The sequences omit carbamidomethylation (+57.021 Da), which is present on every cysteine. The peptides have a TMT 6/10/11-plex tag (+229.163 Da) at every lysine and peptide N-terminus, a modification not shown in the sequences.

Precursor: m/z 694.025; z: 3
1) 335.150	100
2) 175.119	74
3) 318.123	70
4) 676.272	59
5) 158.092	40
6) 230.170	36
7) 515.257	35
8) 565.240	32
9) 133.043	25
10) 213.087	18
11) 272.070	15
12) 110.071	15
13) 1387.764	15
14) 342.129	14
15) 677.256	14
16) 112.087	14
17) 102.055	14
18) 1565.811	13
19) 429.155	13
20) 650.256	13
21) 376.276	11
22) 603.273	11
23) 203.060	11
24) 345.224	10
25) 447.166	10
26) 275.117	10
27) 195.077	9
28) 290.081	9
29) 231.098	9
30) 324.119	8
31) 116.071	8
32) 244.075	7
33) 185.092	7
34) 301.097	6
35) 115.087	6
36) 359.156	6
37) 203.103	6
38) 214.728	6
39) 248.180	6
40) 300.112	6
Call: SLEEEEKFDPNER [60%]
Neutral mass: 2079.053 Da
Peak labels: 102.055 immonium E | 112.087 immonium R-17 | 158.092 y1-17 | 175.119 y1 | 230.170 intact tag | 515.257 y4 | 1565.811 b9

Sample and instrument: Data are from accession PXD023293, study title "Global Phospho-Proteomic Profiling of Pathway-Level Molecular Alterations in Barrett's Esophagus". The sample was taken from Homo sapiens. Recorded for this sample: material: esophageal biopsy; multiplexed: Barrett's esophagus, paired adjacent normal and non-Barrett's control biopsies. The proteins underwent trypsin digestion. The measurements were made on Q Exactive HF-X. Fragments with a clear isotope pattern were recalculated as singly charged ions.